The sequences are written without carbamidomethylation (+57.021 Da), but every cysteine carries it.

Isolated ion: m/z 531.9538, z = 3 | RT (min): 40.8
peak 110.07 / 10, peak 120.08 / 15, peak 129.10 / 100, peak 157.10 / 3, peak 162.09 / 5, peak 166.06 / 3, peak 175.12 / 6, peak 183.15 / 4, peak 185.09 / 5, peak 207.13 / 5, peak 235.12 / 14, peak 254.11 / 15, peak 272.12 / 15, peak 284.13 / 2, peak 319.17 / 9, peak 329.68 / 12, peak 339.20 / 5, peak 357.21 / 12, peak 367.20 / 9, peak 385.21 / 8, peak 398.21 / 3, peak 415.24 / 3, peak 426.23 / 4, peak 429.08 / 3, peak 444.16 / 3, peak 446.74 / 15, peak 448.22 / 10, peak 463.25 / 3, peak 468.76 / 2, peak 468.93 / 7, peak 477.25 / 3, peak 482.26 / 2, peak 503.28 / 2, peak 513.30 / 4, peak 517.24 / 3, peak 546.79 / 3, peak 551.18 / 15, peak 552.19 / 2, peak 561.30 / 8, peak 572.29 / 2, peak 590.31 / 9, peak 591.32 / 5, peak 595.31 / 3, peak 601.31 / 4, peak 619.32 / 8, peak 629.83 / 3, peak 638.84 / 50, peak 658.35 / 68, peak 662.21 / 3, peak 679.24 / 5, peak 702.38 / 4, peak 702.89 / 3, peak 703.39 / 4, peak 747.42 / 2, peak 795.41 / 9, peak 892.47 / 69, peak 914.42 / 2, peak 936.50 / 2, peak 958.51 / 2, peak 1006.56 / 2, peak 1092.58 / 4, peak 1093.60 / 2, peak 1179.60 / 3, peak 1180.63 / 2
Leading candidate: (ac)-FKPSSLPHPLEGSR
Est. probability: 0.99
Modified residues: acetylation on the N-terminus; Chemical formula: C72H112N20O21; Calculated mass: 1592.8311 Da; Error: +5.3 ppm; Matched intensity: 66%; Taxon: Homo sapiens; Measured neutral mass: 1592.840 Da; Residues the ladder does not order: G12-S13
Ions assigned: 110.07 = immonium H; 120.08 = immonium F; 157.10 = internal-PS-CO; 162.09 = a1; 175.12 = y1; 185.09 = internal-PS; 207.13 = internal-PH-CO; 235.12 = internal-PH; 254.11 = internal-PSS-H2O; 272.12 = internal-PSS; 319.17 = y3; 329.68 = y6^2; 385.21 = internal-PSSL; 398.21 = y7^2; 415.24 = b3; 426.23 = y12^3; 446.74 = y8^2; 448.22 = y4; 468.76 = b8^2; 468.93 = y13^3; 477.25 = internal-HPLE; 482.26 = internal-PSSLP; 503.28 = y9^2; 546.79 = y10^2; 561.30 = y5; 590.31 = y11^2; 619.32 = internal-PSSLPH; 629.83 = b11-NH3^2; 638.84 = y12^2; 658.35 = y6; 702.38 = b6; 702.89 = y13^2; 795.41 = y7; 892.47 = y8; 936.50 = b8; 1092.58 = y10

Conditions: Sampled organism(s): Homo sapiens. The digest was prepared with trypsin. MS/MS fragmentation: HCD.